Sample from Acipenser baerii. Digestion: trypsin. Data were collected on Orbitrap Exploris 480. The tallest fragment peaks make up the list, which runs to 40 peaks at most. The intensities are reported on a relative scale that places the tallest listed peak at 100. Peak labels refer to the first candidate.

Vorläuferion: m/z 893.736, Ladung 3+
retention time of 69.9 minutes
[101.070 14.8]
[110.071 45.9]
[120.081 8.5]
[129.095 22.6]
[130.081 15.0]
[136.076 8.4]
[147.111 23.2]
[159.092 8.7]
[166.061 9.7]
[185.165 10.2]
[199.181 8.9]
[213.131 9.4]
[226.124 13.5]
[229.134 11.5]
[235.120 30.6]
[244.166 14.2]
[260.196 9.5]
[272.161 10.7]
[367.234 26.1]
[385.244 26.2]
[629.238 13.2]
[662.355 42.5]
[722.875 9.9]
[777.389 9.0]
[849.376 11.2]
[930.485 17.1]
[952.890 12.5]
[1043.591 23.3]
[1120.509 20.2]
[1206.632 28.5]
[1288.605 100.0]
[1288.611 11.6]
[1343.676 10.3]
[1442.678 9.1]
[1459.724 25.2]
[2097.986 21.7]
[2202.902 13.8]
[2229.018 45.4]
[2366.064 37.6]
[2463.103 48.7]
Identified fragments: 147.111 = y_1 +K; 260.196 = y_2 +I; 930.485 = y_8; 1043.591 = y_9 +L; 1206.632 = y_10 +Y; 1343.676 = y_11 +H; 722.875 = y_12++ +T; 2097.986 = y_17; 2229.018 = y_18 +M; 2366.064 = y_19 +H; 2463.103 = y_20 +P; 2202.902 = b_18-NH3; 235.120 = internal PH; 101.070 = imm(Q); 110.071 = imm(H); 120.081 = imm(F); 136.076 = imm(Y)
Best candidate: TDPHMC(mmts)DFLETHYLNEQVEAIK
P(correct): 99%
Formula: C116H175N29O38S3; Intensity explained: 47%; Bonds covered: 11 of 21; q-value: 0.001; Protein match: Ferritin (AOXY_G31626, A0AAD8FU36)